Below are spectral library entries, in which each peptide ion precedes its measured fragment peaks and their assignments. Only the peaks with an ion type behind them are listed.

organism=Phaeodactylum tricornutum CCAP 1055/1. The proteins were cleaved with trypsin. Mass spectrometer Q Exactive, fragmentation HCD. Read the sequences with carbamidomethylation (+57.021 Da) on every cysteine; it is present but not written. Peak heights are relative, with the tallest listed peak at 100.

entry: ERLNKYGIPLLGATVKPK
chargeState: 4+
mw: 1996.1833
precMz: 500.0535
ms2:
  1071.584: 9  # b9
  974.545: 17  # b8
  946.548: 16  # a8
  861.455: 7  # b7
  813.517: 10  # y8
  700.435: 43  # y7
  682.425: 8  # y7-H2O
  643.415: 13  # y6
  641.371: 15  # b5
  592.844: 18  # b10²⁺
  572.377: 29  # y5
  536.301: 25  # b9²⁺
  513.278: 10  # b4
  487.775: 26  # b8²⁺
  479.263: 11  # b8-NH3²⁺
  478.770: 15  # b8-H2O²⁺
  471.326: 16  # y4
  431.233: 8  # b7²⁺
  393.716: 8  # b6-H2O²⁺
  372.262: 33  # y3
  354.252: 10  # y3-H2O
  350.723: 7  # y7²⁺
  329.183: 12  # internal GATV
  324.230: 8  # internal IPL
  286.693: 12  # y5²⁺
  286.153: 8  # b2
  244.166: 53  # y2
  230.114: 20  # internal GAT
  226.155: 18  # y2-H2O
  212.104: 14  # internal GAT-H2O
  147.113: 17  # y1
  136.076: 38  # imm(Y)
  130.087: 9  # y1-NH3
  129.102: 100  # y1-H2O
Posterior probability: 99%

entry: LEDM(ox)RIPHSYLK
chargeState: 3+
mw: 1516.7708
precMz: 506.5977
ms2:
  774.380: 17  # b6
  744.401: 35  # y6
  702.845: 10  # y11²⁺
  670.849: 35  # y11-CH4SO²⁺
  661.295: 27  # b5
  647.349: 13  # y5
  633.301: 13  # a5
  598.298: 23  # internal PHSYL
  597.298: 21  # b5-CH4SO
  580.814: 16  # y9²⁺
  539.751: 13  # b9-NH3²⁺
  539.259: 26  # b9-H2O²⁺
  532.250: 20  # internal DM(ox)RI
  510.291: 36  # y4
  504.748: 20  # b8²⁺
  423.259: 22  # y3
  260.196: 44  # y2
  251.102: 20  # internal SY
  243.133: 35  # b2
  242.185: 10  # y2-H2O
  235.118: 28  # internal PH
  223.106: 17  # internal SY-CO
  215.138: 100  # a2
  207.123: 20  # internal PH-CO
  147.112: 65  # y1
  136.075: 24  # imm(Y)
  130.086: 64  # y1-NH3
  129.102: 68  # y1-H2O
  110.071: 12  # imm(H)
  102.055: 13  # imm(E)
Posterior probability: 99%